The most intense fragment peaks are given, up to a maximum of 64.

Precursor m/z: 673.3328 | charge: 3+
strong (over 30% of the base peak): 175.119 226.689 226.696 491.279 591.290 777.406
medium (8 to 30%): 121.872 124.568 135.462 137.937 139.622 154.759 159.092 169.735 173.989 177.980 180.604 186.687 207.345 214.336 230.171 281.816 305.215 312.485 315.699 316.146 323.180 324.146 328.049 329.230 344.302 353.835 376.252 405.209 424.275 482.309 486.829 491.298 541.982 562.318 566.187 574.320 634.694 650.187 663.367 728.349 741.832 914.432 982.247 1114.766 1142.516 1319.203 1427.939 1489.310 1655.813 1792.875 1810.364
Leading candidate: (+304.21)-ADATNVNNWHWTER
Confidence in the match: 99%
PTMs: a TMTpro tag on the N-terminus; Chemical formula: C82[13C]7H129N25[15N]2O27; Calculated monoisotopic mass: 2016.9727 Da; Precursor mass error: +1.9 ppm; Intensity explained: 38%; Bond coverage: 11 of 13; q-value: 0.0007; Neutral mass: 2016.977 Da; Order not fixed by the main ion series: T12-E13
Fragment assignments: 159.092 imm(W); 175.119 y1; 305.215 intact tag; 376.252 b1; 405.209 y3; 491.279 b2; 562.318 b3; 591.290 y4; 663.367 b4; 728.349 y5; 777.406 b5; 914.432 y6; 1142.516 y8

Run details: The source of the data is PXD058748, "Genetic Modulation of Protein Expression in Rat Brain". The sample under study is from Rattus norvegicus. Recorded for this sample: material: whole brain. Protease used: trypsin. These are HCD spectra acquired on Orbitrap Fusion.